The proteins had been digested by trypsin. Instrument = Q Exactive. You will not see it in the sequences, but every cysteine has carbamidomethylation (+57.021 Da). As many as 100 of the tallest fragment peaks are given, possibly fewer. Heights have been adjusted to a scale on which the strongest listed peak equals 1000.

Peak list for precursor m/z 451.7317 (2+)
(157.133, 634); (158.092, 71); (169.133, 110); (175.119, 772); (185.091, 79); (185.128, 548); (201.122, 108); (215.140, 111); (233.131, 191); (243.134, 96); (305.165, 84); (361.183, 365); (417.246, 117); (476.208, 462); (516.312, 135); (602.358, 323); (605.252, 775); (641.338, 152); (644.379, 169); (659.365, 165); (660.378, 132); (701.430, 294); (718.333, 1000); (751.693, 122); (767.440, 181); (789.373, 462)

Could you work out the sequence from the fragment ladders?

The neutral mass calculated from the precursor m/z 451.7317 and charge 2+ is 901.449 Da.

We read the y series from the C-terminus, starting from water plus a proton (19.018):
y1 175.119: +156.101 = R
y 361.183: +186.064 = tentatively W, or A + D, or E + G, order unknown
y 476.208: +115.025 = D
y 605.252: +129.044 = E
y 718.333: +113.081 = L/I
y 789.373: +71.040 = A
From the last y ion up to MH+: 113.08 = L/I

The steps fix LALED[186.064]R, where a mass stands for residues that they leave open. Mass does not tell L from I, so L stands for either.

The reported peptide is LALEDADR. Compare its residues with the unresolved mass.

186.064 = AD (calculated 186.064)
Peptide mass: 901.451 Da (calculated).

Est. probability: 99%
Explained peaks: 718.333 (y_6), 605.252 (y_5), 175.119 (y_1), 157.133 (a_2), 185.128 (b_2), 789.373 (y_7), 476.208 (y_4), 361.183 (y_3), 215.140 (int LE-CO), 243.134 (int LE), 158.092 (y_1-NH3)